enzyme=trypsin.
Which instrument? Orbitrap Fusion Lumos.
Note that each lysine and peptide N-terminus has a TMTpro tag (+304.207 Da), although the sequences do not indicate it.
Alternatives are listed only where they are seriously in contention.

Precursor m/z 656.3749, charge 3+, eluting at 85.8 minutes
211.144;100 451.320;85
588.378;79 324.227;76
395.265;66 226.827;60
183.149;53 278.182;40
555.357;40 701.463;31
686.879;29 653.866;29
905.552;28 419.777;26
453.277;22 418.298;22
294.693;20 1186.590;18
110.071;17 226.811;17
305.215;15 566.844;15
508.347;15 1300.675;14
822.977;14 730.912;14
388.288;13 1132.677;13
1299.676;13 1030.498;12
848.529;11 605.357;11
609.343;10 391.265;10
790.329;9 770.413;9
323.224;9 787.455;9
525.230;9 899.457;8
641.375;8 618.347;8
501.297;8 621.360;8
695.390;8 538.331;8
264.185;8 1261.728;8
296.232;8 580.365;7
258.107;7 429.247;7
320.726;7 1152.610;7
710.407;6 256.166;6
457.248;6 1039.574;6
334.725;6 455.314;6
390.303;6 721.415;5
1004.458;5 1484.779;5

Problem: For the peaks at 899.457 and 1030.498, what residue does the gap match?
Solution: The gap amounts to 131.041; the matching residue is methionine (M) at residue mass 131.040.

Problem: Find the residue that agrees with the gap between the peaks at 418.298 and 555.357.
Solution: The peaks are 137.059 apart, matching histidine (H) with residue mass 137.059.

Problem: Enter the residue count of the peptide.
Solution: The peptide has 15 residues.

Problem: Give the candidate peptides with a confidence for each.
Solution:
  LHILGVMEQ[Deamidated]AINAPR, 0.98

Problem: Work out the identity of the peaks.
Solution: 110.071: H immonium | 278.182: b2++ | 305.215: tag ion | 334.725: b3++ | 390.303: a1 | 391.265: b4++ | 418.298: b1 | 419.777: b5++ | 457.248: y4 | 555.357: b2 | 641.375: y6 | 770.413: y7 | 899.457: y8 | 1030.498: y9 | 1186.590: y11 | 1299.676: y12 | 1300.675: y12 M+1

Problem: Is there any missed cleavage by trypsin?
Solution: The peptide contains none.

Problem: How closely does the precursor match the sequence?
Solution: Theoretical m/z 656.3738; mass error +1.7 ppm.

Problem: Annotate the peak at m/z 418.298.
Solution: The peak at m/z 418.298 comes from b1, that is, the first residue (L), charge 1+.

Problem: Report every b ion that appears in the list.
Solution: b1, b2, b3, b4 and b5.